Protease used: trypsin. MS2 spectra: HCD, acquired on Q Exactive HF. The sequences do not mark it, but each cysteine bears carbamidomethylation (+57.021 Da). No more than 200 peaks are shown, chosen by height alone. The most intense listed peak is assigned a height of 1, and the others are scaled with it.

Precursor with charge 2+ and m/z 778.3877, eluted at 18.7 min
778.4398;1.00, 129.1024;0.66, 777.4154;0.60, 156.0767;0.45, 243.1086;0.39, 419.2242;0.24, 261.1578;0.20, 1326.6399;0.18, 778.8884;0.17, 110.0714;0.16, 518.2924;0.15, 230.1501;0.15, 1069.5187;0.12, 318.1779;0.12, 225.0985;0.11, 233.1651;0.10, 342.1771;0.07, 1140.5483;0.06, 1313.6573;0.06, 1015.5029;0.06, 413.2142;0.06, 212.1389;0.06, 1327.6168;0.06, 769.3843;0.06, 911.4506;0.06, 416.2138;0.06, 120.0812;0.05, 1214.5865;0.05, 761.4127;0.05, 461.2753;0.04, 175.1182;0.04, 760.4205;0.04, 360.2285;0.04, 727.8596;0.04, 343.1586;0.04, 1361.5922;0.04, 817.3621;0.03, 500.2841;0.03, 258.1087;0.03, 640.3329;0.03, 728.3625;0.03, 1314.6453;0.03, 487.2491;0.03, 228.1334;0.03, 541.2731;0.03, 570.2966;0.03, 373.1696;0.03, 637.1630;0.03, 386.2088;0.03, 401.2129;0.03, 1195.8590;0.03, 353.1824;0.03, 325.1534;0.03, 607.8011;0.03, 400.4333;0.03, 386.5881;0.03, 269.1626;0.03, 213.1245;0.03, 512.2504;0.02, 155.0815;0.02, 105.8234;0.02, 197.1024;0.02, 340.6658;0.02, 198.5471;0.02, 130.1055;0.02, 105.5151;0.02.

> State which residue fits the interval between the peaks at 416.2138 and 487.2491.
The step is 71.0353; alanine (A) has residue mass 71.0371 and matches it.

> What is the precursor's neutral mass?
Using (m/z − 1.00728) × 2, the mass is 1554.761 Da.

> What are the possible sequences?
  TKGEAGTGDVVQAVSH (confidence 0.99)

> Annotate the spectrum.
110.07 Imm-H; 156.08 y1; 212.14 b2-H2O; 213.12 b2-NH3; 225.10 y2-H2O; 228.13 VQ internal; 230.15 b2; 243.11 y2; 258.11 GEA internal; 269.16 b3-H2O; 342.18 y3; 343.16 b8-NH3(2+); 373.17 TGDV internal; 413.21 y4; 416.21 b4; 487.25 b5; 541.27 y5; 607.80 b13(2+); 640.33 y6; 727.86 y15(2+); 728.36 y15(2+)+i; 769.38 precursor-H2O(2+); 817.36 b9; 911.45 y9; 1015.50 b11; 1069.52 y11; 1140.55 y12; 1214.59 b13; 1313.66 b14; 1326.64 y14

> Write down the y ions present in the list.
y1, y2, y3, y4, y5, y6, y9, y11, y12, y14 and y15.

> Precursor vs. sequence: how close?
The error is -1.9 ppm relative to the theoretical m/z of 778.3892.

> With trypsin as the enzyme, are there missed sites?
Missed cleavages: 1; C-terminal to K2.

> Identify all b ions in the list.
b2, b4, b5, b9, b11, b13 and b14.